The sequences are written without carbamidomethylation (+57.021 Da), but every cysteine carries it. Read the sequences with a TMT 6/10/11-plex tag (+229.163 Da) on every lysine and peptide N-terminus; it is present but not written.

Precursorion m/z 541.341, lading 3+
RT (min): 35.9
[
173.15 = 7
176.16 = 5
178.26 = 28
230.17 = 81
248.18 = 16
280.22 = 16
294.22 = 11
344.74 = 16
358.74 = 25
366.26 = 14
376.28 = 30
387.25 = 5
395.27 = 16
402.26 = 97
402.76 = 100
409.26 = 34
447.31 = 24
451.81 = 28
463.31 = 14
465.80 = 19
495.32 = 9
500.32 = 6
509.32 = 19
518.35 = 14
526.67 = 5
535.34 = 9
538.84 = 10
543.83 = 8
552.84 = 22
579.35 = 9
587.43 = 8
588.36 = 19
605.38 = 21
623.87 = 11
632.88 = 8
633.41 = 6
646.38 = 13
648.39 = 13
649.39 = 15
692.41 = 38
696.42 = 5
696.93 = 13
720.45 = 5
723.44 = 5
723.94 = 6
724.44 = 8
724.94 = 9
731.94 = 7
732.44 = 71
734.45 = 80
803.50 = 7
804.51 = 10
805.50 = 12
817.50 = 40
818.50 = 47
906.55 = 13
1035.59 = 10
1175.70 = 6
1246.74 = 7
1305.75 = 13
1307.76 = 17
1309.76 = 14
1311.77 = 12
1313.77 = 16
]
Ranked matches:
- KETLSSAAK (confidence 99%)
Elemental formula: C63[13C]12H131N14[15N]3O21
Matched intensity: 36%
Bonds covered: 8 of 8
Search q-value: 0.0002
Residues the ladder does not order: none
Annotation: 230.17 = tag ion; 692.41 = y5; 409.26 = b3++; 376.28 = y1; 358.74 = b2++; 447.31 = y2; 552.84 = b6++; 605.38 = y4; 465.80 = b4++; 588.36 = b7++; 509.32 = b5++; 518.35 = y3; 906.55 = y7; 805.50 = y6; 623.87 = b8++; 294.22 = b1++; 1035.59 = y8; 535.34 = parent-H2O+++; 579.35 = b7-H2O++; 543.83 = b6-H2O++; 587.43 = b1; 1246.74 = b8; 500.32 = b5-H2O++; 1175.70 = b7

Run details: The sample was taken from Cricetulus griseus. Conditions of this sample: tmt channels: CHO-K1-IgG cells, CHL-YN-IgG cells, lung tissue (triplicates); fraction: 12. The enzyme used for digestion was trypsin. Run on Orbitrap Fusion Lumos, fragmented with HCD.